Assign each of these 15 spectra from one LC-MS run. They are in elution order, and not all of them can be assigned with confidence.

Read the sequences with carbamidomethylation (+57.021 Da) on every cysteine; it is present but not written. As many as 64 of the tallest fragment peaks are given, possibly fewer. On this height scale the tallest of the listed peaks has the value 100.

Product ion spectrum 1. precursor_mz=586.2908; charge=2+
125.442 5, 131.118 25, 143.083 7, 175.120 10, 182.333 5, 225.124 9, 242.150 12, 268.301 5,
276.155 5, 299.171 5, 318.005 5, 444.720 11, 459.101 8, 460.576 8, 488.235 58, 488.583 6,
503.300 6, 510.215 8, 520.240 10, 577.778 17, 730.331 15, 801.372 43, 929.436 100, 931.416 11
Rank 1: LQGAAGGQPDEK at M+1 (prob. 0.99)
Chemical formula: C48H79N15O19 | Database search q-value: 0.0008 | Source protein: Dynein regulatory complex protein 1 homolog (CG10958, Q9W3J8)
Assigned peaks:
m/z 929.436: y10
m/z 488.235: y4
m/z 801.372: y8
m/z 730.331: y7
m/z 242.150: b2
m/z 520.240: y11-18(2+)
m/z 225.124: b2-17
m/z 143.083: AA internal
m/z 299.171: b3
m/z 276.155: y2

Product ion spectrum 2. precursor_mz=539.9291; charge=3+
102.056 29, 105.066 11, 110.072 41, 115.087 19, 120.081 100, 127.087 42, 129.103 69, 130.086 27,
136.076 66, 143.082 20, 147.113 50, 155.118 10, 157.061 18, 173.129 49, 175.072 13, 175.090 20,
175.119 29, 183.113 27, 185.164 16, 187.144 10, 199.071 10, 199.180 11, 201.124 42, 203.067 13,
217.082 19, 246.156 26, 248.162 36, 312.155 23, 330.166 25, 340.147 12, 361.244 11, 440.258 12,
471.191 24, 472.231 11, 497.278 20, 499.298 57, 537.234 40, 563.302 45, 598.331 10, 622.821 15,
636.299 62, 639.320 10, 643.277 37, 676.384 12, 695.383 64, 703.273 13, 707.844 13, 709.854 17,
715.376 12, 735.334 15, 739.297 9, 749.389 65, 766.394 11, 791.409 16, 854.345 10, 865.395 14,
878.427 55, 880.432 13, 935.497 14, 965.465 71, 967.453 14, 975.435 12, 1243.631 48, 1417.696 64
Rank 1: AMHKNEDDISDLTK at M+1 (prob. 0.99)
Chemical formula: C66H109N19O26S | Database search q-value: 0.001 | Source protein: Occludin-Related Y (ORY, Q5LJN3)
Assigned peaks:
m/z 129.103: y1-18
m/z 147.113: y1
m/z 563.302: y5
m/z 110.072: immonium H
m/z 248.162: y2
m/z 102.056: immonium E
m/z 130.086: y1-17
m/z 471.191: b8(2+)
m/z 312.155: a3
m/z 175.090: a2
m/z 791.409: y7
m/z 707.844: y12(2+)
m/z 340.147: b3
m/z 676.384: y6
m/z 472.231: y12(3+)
m/z 361.244: y3
m/z 639.320: y11(2+)

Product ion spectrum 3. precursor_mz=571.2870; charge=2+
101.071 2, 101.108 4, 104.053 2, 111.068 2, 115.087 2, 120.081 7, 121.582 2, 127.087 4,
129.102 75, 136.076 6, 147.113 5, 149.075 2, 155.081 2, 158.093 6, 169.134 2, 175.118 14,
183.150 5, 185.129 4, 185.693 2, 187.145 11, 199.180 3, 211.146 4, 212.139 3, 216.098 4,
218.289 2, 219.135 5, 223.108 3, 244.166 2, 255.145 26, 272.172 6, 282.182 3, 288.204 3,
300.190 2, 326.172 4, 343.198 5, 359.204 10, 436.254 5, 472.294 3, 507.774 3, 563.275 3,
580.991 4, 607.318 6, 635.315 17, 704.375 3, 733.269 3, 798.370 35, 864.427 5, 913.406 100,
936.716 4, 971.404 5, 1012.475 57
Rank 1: KVDYFESPR at M+1 (prob. 0.99)
Chemical formula: C52H77N13O16 | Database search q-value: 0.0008 | Source protein: AT04406p (CG6471, Q8IHG3)
Assigned peaks:
m/z 913.406: y7
m/z 1012.475: y8
m/z 255.145: y2-17
m/z 635.315: y5
m/z 175.118: y1
m/z 359.204: y3
m/z 120.081: immonium F
m/z 136.076: immonium Y
m/z 272.172: y2
m/z 158.093: y1-17
m/z 343.198: b3
m/z 101.108: a1
m/z 326.172: b3-17
m/z 211.146: b2-17

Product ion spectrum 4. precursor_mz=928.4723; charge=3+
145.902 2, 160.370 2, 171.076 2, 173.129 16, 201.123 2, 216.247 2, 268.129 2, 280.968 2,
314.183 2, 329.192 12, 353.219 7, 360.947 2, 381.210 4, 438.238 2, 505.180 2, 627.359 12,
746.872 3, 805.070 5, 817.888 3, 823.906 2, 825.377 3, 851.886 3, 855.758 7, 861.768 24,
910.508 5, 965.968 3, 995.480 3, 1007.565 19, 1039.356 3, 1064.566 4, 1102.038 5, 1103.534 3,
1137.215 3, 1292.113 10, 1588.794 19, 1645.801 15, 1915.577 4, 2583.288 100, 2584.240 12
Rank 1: SLP(ox)GPIGSQGDIGPP(ox)GEQGPP(ox)GLP(ox)GKPGR (prob. 0.35)
Assigned peaks:
m/z 2583.288: y27
m/z 861.768: y27(3+)
m/z 1007.565: y10
m/z 1588.794: y16
m/z 173.129: a2
m/z 1645.801: y17
m/z 627.359: y6
m/z 329.192: y3
m/z 910.508: y9
m/z 1102.038: y23(2+)
m/z 1064.566: y11
m/z 381.210: LP(ox)GP internal
m/z 965.968: y20(2+)
m/z 171.076: P(ox)G internal
m/z 314.183: y6(2+)
m/z 268.129: P(ox)GP internal
m/z 201.123: b2

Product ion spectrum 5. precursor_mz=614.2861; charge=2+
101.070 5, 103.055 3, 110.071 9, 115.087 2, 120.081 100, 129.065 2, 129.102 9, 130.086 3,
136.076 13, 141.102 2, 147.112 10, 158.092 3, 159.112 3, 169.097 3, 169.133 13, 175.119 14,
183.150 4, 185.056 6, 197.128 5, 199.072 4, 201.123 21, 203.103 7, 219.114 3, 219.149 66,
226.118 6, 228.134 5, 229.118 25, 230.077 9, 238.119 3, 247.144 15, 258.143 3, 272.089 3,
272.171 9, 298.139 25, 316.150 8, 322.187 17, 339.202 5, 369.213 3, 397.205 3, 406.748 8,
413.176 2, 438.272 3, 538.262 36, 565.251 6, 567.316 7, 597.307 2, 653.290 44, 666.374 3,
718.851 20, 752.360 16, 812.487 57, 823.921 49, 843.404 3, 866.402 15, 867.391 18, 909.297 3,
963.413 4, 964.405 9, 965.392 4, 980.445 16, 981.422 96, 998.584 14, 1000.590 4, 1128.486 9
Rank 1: VFN(deam)NVDSEFR (prob. 0.80) / VFNN(deam)VDSEFR (prob. 0.20)
Localization is not certain.
Source protein: Cytosol aminopeptidase (S-Lap3, Q961W5)
Assigned peaks, assuming the first:
m/z 120.081: immonium F
m/z 981.422: y8
m/z 219.149: a2
m/z 653.290: y5
m/z 538.262: y4
m/z 322.187: y2
m/z 752.360: y6
m/z 866.402: y7
m/z 247.144: b2
m/z 175.119: y1
m/z 964.405: y8-17
m/z 1128.486: y9
m/z 230.077: N(deam)N internal
m/z 963.413: y8-18
m/z 158.092: y1-17

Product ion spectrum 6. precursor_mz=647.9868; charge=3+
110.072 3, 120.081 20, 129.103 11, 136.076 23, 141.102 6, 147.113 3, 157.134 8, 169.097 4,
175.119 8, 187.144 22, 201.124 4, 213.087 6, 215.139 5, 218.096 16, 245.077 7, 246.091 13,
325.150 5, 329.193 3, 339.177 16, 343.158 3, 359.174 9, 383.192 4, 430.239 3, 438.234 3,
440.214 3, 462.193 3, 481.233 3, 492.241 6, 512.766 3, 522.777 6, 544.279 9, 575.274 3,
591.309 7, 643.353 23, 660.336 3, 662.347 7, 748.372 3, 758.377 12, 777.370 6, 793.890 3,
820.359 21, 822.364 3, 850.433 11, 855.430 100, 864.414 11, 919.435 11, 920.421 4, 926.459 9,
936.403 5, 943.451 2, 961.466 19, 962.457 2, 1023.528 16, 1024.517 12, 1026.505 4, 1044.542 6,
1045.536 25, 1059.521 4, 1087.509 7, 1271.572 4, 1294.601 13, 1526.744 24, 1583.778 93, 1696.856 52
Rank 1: NMIGPGIDVPAPDVNTGPR + a sodium ion in place of a proton (+21.982 Da) (site open) (prob. 0.90)
Source protein: Glutamate dehydrogenase (bb8, Q9VCN3)
Assigned peaks:
m/z 855.430: y8
m/z 1583.778: y16
m/z 1696.856: y17
m/z 1526.744: y15
m/z 643.353: y6
m/z 820.359: b8
m/z 218.096: a2
m/z 1023.528: y10
m/z 246.091: b2
m/z 758.377: y7
m/z 919.435: b9
m/z 544.279: y5
m/z 359.174: b3
m/z 926.459: y9
m/z 175.119: y1
m/z 1087.509: b11
m/z 141.102: PA-28 internal
m/z 213.087: PD internal
m/z 383.192: APDV internal
m/z 169.097: PA internal
m/z 1059.521: a11
m/z 430.239: y4
m/z 329.193: y3

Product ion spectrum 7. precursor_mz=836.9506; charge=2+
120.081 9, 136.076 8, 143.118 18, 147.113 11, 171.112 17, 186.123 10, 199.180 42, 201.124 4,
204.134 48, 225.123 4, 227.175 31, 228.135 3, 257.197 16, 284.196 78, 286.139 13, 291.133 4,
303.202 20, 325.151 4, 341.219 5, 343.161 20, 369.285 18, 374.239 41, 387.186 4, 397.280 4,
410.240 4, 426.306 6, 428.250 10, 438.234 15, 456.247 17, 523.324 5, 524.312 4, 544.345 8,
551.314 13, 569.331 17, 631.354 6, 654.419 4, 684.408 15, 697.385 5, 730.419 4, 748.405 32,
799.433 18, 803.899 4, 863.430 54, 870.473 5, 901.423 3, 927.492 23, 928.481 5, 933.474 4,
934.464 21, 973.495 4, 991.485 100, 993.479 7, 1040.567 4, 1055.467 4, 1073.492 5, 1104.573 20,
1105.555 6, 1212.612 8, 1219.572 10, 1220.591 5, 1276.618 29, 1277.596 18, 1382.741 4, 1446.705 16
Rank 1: ILGLGDLGAN(deam)GM(ox)GIAVGK (prob. 0.99)
Chemical formula: C72H125N19O24S | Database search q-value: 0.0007 | Source protein: Malic enzyme (Menl-1, Q86NT5)
Assigned peaks:
m/z 991.485: y11
m/z 284.196: b3
m/z 863.430: y9
m/z 204.134: y2
m/z 199.180: a2
m/z 374.239: y4
m/z 748.405: y8
m/z 227.175: b2
m/z 1276.618: y14
m/z 927.492: y11-64
m/z 934.464: y10
m/z 343.161: GLGD internal
m/z 1104.573: y12
m/z 303.202: y3
m/z 799.433: y9-64
m/z 369.285: a4
m/z 143.118: LG-28 internal
m/z 569.331: b6
m/z 171.112: LG internal
m/z 684.408: y8-64
m/z 286.139: LGD internal
m/z 551.314: b6-18
m/z 147.113: y1
m/z 186.123: y2-18
m/z 1212.612: y14-64
m/z 544.345: y6
m/z 341.219: LGLG internal
m/z 397.280: b4
m/z 1040.567: y12-64
m/z 228.135: GLG internal

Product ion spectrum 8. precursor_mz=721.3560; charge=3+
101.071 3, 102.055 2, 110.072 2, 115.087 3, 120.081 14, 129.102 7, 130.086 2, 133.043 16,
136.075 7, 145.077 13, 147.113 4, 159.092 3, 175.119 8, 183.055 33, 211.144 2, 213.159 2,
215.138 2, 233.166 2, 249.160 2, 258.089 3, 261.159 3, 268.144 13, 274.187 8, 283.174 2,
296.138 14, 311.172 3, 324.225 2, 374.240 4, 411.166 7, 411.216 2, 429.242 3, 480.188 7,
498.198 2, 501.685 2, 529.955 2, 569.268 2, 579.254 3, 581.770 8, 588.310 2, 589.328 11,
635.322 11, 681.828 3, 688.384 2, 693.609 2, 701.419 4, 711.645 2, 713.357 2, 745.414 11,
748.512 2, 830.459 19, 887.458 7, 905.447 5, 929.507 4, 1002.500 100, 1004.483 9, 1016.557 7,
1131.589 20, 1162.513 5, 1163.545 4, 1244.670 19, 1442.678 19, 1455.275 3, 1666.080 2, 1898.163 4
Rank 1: IFAQAAVDALCPCGVSVEVR (prob. 0.90)
Chemical formula: C93H152N26O29S2 | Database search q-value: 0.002 | Source protein: Cytosol aminopeptidase (loopin-1, Q7K2S9)
Assigned peaks:
m/z 1002.500: y9
m/z 133.043: immonium C(cam)
m/z 120.081: immonium F
m/z 745.414: y7
m/z 589.328: y5
m/z 581.770: y10(2+)
m/z 175.119: y1
m/z 274.187: y2
m/z 887.458: b9
m/z 905.447: y8
m/z 101.071: immonium Q
m/z 261.159: b2
m/z 233.166: a2
m/z 102.055: immonium E

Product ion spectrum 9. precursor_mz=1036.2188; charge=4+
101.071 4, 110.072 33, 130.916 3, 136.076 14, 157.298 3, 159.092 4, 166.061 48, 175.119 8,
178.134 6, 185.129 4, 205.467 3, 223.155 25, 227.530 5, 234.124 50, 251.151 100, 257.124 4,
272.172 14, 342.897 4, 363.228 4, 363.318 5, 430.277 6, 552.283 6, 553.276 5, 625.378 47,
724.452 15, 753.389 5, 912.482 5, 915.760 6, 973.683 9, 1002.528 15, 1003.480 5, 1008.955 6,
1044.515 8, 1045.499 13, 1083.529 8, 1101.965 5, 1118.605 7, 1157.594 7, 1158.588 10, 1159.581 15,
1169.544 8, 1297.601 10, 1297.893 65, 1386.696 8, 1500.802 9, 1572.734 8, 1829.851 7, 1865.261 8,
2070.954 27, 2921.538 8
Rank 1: IHPFDESDFTHYAQDGN(deam)GGIWFCDINTYDVPQKPR at M+1 (prob. 0.90)
Chemical formula: C186H258N48O59S | Source protein: AT05261p (CG31652, Q58CJ1)
Assigned peaks:
m/z 251.151: b2
m/z 625.378: y5
m/z 110.072: immonium H
m/z 223.155: a2
m/z 724.452: y6
m/z 1002.528: y8
m/z 272.172: y2
m/z 136.076: immonium Y
m/z 1083.529: y18(2+)
m/z 1169.544: y20(2+)
m/z 175.119: y1
m/z 1101.965: b20(2+)
m/z 101.071: immonium Q
m/z 159.092: immonium W

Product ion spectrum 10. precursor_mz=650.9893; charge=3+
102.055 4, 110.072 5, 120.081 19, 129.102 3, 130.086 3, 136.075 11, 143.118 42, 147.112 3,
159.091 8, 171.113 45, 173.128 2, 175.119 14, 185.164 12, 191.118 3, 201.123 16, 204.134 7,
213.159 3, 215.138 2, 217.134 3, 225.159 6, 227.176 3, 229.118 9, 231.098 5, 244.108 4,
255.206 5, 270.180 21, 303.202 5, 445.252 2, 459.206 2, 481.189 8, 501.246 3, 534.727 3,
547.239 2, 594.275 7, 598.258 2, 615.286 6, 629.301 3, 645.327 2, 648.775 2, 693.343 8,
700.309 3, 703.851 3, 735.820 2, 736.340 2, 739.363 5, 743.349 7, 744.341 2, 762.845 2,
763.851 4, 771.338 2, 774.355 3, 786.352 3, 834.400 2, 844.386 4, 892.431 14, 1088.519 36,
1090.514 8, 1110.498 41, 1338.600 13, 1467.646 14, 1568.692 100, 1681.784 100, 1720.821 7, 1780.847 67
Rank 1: AVVITELDPFTQNYYR, carrying a sodium ion in place of a proton (+21.982 Da) at an undetermined site (prob. 0.90)
Assigned peaks:
m/z 1681.784: y13
m/z 1568.692: y12
m/z 1780.847: y14
m/z 171.113: b2
m/z 143.118: a2
m/z 1088.519: y8
m/z 270.180: b3
m/z 120.081: immonium F
m/z 1467.646: y11
m/z 175.119: y1
m/z 1338.600: y10
m/z 185.164: VI-28 internal
m/z 136.075: immonium Y
m/z 481.189: TELD(na) internal
m/z 743.349: y5
m/z 615.286: y4
m/z 231.098: TE internal
m/z 102.055: immonium E
m/z 844.386: y6
m/z 213.159: VI internal
m/z 501.246: y3
m/z 215.138: IT internal
m/z 598.258: y4-17

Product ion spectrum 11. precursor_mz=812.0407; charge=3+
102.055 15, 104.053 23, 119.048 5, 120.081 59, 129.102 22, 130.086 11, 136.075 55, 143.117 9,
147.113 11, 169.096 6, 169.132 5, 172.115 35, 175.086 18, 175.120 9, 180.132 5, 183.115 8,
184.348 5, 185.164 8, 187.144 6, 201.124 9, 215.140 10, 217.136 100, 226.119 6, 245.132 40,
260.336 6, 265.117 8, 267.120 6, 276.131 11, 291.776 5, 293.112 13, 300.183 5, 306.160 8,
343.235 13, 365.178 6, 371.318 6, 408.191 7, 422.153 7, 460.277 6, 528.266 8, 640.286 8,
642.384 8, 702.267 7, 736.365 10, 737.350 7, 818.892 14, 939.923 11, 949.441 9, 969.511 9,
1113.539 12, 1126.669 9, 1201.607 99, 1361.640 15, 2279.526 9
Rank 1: MLYEEMFQFTNSVHSEIAEK at M+1 (prob. 0.90)
Chemical formula: C108H161N25O35S2 | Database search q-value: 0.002
Assigned peaks:
m/z 217.136: a2
m/z 120.081: immonium F
m/z 136.075: immonium Y
m/z 245.132: b2
m/z 104.053: immonium M
m/z 129.102: y1-18
m/z 102.055: immonium E
m/z 1361.640: y12
m/z 818.892: y14(2+)
m/z 293.112: YE internal
m/z 1113.539: y10
m/z 276.131: FQ internal
m/z 939.923: y16-18(2+)
m/z 130.086: y1-17
m/z 147.113: y1
m/z 736.365: y13-18(2+)
m/z 265.117: YE-28 internal
m/z 408.191: b3
m/z 422.153: YEE internal
m/z 460.277: y4

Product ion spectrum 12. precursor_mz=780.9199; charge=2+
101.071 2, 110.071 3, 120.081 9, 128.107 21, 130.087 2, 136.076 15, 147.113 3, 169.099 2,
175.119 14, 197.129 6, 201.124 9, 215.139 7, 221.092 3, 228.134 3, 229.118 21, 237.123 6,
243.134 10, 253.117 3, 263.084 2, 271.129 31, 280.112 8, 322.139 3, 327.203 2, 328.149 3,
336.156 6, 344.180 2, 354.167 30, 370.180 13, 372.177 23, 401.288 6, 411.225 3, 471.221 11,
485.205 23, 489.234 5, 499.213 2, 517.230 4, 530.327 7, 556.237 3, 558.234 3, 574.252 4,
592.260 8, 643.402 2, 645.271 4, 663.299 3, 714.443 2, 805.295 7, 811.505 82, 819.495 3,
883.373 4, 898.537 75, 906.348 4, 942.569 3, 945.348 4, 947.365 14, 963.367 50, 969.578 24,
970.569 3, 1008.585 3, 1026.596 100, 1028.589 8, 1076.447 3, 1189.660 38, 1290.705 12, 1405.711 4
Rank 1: (ac)-LDTYGASPAIELLR (prob. 0.80)
Assigned peaks:
m/z 1026.596: y10
m/z 811.505: y7
m/z 898.537: y8
m/z 1189.660: y11
m/z 271.129: b2
m/z 354.167: b3-18
m/z 969.578: y9
m/z 372.177: b3
m/z 128.107: a1
m/z 136.076: immonium Y
m/z 175.119: y1
m/z 1290.705: y12
m/z 243.134: a2
m/z 592.260: b5
m/z 530.327: y4
m/z 401.288: y3
m/z 574.252: b5-18
m/z 517.230: b4-18
m/z 322.139: TYG internal
m/z 1008.585: y10-18
m/z 221.092: YG internal
m/z 411.225: PAIE internal
m/z 253.117: b2-18
m/z 663.299: b6
m/z 344.180: a3
m/z 169.099: PA internal

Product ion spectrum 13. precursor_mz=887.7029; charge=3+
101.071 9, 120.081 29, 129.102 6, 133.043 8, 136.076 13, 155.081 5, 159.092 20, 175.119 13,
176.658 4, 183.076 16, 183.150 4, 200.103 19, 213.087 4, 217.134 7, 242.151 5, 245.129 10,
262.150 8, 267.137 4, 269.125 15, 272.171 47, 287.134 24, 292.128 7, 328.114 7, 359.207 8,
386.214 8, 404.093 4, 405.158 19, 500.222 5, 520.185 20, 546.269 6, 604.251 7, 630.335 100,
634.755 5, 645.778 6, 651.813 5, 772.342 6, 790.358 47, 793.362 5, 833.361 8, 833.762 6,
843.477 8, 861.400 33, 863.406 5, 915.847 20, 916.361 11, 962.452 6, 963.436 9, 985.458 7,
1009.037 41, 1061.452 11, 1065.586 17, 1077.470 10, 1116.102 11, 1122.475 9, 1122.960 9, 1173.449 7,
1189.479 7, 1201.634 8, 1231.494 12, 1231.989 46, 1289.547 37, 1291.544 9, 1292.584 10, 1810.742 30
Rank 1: AQSMWLNPFCDPDDTACPFNPR with a sodium ion in place of a proton (+21.982 Da); the site is not settled (prob. 0.90)
Assigned peaks:
m/z 630.335: y5
m/z 790.358: y6
m/z 272.171: y2
m/z 1289.547: y11
m/z 861.400: y7
m/z 120.081: immonium F
m/z 287.134: b3
m/z 159.092: immonium W
m/z 915.847: y15(2+)
m/z 200.103: b2
m/z 405.158: SMW internal
m/z 183.076: b2-17
m/z 269.125: b3-18
m/z 175.119: y1
m/z 1231.494: y20(2+)
m/z 1077.470: y9
m/z 245.129: PF internal
m/z 1122.475: y18(2+)
m/z 101.071: immonium Q
m/z 386.214: y3
m/z 133.043: immonium C(cam)
m/z 217.134: PF-28 internal
m/z 604.251: b5
m/z 328.114: PDD internal
m/z 962.452: y8
m/z 213.087: PD internal

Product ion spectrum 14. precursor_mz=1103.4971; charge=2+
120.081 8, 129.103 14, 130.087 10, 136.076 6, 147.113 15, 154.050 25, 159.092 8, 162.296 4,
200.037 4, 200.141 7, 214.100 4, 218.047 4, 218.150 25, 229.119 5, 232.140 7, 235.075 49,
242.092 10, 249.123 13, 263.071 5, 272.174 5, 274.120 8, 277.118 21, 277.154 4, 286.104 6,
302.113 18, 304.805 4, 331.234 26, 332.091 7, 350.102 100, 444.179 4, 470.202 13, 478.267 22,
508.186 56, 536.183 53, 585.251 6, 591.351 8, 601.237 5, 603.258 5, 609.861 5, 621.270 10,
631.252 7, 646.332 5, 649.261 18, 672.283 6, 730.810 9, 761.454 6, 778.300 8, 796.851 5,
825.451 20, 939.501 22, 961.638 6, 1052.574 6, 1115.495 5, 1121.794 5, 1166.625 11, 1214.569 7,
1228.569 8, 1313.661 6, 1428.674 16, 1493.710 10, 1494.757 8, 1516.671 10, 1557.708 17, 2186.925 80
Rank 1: SM(ox)DWIEDM(diox)NLNSFLMIAK (prob. 0.55) / SM(ox)DWIEDMNLNSFLM(diox)IAK (prob. 0.30)
Localization is not certain.
Source protein: Cytosol aminopeptidase (loopin-1, Q7K2S9)
Assigned peaks, assuming the first:
m/z 350.102: b3
m/z 508.186: a4
m/z 536.183: b4
m/z 235.075: b2
m/z 331.234: y3
m/z 218.150: y2
m/z 302.113: DW internal
m/z 649.261: b5
m/z 1428.674: y12
m/z 147.113: y1
m/z 129.103: y1-18
m/z 621.270: a5
m/z 130.087: y1-17
m/z 159.092: immonium W
m/z 120.081: immonium F
m/z 778.300: b6
m/z 274.120: DW-28 internal
m/z 332.091: b3-18
m/z 200.141: y2-18
m/z 631.252: b5-18
m/z 1313.661: y11
m/z 286.104: b3-64
m/z 263.071: M(ox)D internal

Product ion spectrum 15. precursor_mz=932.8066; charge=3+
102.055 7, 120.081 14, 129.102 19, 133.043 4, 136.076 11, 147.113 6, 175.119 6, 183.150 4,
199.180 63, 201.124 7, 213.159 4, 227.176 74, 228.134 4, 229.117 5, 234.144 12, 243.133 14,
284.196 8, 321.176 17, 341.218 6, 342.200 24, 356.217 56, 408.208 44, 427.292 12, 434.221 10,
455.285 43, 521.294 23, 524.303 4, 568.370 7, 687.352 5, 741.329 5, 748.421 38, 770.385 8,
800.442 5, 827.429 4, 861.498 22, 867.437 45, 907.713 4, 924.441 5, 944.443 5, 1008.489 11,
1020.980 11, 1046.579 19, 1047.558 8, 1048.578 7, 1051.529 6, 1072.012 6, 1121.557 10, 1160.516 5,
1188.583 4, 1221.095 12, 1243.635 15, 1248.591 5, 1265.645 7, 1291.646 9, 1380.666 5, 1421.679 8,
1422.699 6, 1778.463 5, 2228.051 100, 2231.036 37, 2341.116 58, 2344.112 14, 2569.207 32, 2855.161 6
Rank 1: ILEVLSTSEGNVLEDENAINILSSSK plus a sodium ion in place of a proton (+21.982 Da), site not determined (prob. 0.90)
Source protein: Dynein, axonemal, heavy chain 3, isoform D (Dnah3, Q9VZ77)
Assigned peaks:
m/z 227.176: b2
m/z 199.180: a2
m/z 356.217: b3
m/z 408.208: y4
m/z 455.285: b4
m/z 748.421: y7
m/z 342.200: LEV internal
m/z 521.294: y5
m/z 861.498: y8
m/z 1046.579: y10
m/z 129.102: y1-18
m/z 321.176: y3
m/z 243.133: LE internal
m/z 1221.095: y23(2+)
m/z 234.144: y2
m/z 427.292: a4
m/z 1020.980: y19(2+)
m/z 568.370: b5
m/z 201.124: LS internal
m/z 102.055: immonium E
m/z 147.113: y1
m/z 341.218: INI internal
m/z 229.117: EV internal
m/z 213.159: VL internal
m/z 827.429: y15(2+)
m/z 228.134: IN internal

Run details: This sample is of Drosophila melanogaster origin. Sample conditions: strain: w1118; material: sperm from seminal vesicles; time: 7 days old; medium: cornmeal medium. Proteolysis was carried out with trypsin. These spectra were measured on Q Exactive.